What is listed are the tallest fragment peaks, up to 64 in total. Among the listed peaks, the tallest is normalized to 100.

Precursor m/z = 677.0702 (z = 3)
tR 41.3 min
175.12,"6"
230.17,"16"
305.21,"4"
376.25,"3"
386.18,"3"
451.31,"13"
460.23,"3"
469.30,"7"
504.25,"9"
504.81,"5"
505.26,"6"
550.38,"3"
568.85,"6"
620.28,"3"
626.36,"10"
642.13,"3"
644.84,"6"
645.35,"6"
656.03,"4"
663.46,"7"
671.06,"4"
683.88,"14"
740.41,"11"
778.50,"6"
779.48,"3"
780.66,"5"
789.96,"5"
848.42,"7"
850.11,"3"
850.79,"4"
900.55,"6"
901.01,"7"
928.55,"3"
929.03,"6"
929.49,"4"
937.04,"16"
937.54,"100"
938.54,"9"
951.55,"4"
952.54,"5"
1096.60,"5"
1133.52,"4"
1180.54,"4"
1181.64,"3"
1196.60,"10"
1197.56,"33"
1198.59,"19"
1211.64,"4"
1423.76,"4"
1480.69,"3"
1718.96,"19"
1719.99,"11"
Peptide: (tmtpro)-AK(tmtpro)EAQDDLVK(tmtpro) [99%]
Mods: a TMTpro tag on the N-terminus, a TMTpro tag on K2 and a TMTpro tag on K10
Molecular formula: C71[13C]21H156N16[15N]6O27
Precursor mass error: -7.3 ppm
Matched intensity: 21%
Backbone bonds with an ion: 8 of 9
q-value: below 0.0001
Observed mass: 2028.189 Da
Order not shown by the fragments: K2-E3
Annotation: cleaved tag at 305.21, b1 at 376.25, y1 at 451.31, b3(2+) at 469.30, b4(2+) at 504.81, y2 at 550.38, b5(2+) at 568.85, b6(2+) at 626.36, y3 at 663.46, prec-H2O(3+) at 671.06, b7(2+) at 683.88, b8(2+) at 740.41, y4 at 778.50, b9(2+) at 789.96

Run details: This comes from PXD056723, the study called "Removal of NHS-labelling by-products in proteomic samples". Species in the dataset: Homo sapiens and Bos taurus. For digestion, trypsin was used. For these measurements the instrument was Orbitrap Ascend and fragmentation was done by HCD.